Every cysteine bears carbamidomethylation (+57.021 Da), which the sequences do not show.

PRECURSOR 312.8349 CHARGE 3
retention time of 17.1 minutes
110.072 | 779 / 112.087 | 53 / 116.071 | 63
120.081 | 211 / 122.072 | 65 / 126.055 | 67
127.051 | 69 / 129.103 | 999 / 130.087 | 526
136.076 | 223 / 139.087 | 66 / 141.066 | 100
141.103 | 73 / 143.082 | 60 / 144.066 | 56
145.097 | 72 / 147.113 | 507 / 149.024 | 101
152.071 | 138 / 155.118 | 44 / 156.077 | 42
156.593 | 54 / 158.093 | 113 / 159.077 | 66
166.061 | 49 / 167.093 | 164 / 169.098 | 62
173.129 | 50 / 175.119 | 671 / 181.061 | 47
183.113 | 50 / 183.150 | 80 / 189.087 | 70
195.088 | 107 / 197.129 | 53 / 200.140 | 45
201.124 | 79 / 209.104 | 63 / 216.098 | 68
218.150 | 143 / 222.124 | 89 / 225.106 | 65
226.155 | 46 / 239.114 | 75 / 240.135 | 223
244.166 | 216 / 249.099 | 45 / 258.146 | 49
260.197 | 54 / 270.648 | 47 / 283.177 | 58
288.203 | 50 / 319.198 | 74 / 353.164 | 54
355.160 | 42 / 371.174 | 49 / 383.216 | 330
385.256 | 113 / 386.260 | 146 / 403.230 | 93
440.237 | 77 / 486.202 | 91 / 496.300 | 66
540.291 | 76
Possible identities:
1) GEPLHVER (65%)
2) EKMDLTAK selected as M+1 (15%)
3) none of these (20%)
Precursor neutral mass: 935.483 Da
Matched peaks (top candidate): 110.072 imm H, 112.087 imm R-NH3, 158.093 y1-NH3, 159.077 a2, 175.119 y1, 270.648 y4 2+, 403.230 y3, 440.237 y7 2+, 540.291 y4

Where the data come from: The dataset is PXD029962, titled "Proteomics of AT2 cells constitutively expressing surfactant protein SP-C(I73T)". Organism(s): Mus musculus. Peptides were generated by digestion with trypsin. The mass spectrometer used was Q Exactive HF, with HCD as the fragmentation method.